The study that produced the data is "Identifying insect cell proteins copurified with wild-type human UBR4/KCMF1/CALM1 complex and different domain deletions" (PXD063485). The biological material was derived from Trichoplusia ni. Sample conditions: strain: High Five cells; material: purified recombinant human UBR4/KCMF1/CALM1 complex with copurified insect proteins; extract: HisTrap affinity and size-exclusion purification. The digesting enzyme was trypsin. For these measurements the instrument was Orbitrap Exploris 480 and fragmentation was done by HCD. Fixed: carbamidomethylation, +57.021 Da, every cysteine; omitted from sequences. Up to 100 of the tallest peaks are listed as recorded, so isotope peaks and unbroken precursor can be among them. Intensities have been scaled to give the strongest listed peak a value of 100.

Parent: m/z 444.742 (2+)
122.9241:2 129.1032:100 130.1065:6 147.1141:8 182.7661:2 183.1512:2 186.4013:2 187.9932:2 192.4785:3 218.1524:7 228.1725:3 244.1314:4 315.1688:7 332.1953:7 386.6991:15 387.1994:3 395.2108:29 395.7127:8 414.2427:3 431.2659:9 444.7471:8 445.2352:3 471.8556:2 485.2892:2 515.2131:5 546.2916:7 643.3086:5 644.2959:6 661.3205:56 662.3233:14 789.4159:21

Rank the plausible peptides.
VKDDVNAK
Confidence: firm, 99%

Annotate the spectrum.
129.1032	y1-H2O
661.3205	y6
395.2108	y7 2+
789.4159	y7
386.6991	y7-NH3 2+
662.3233	y6 iso1
431.2659	y4
147.1141	y1
395.7127	y7 2+ iso1
444.7471	parent 2+
315.1688	y3-NH3
546.2916	y5
218.1524	y2
332.1953	y3
130.1065	y1-H2O iso1
644.2959	y6-NH3
643.3086	y6-H2O
244.1314	int(KD)
387.1994	y7-NH3 2+ iso1
414.2427	y4-NH3
228.1725	b2

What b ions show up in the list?
b2.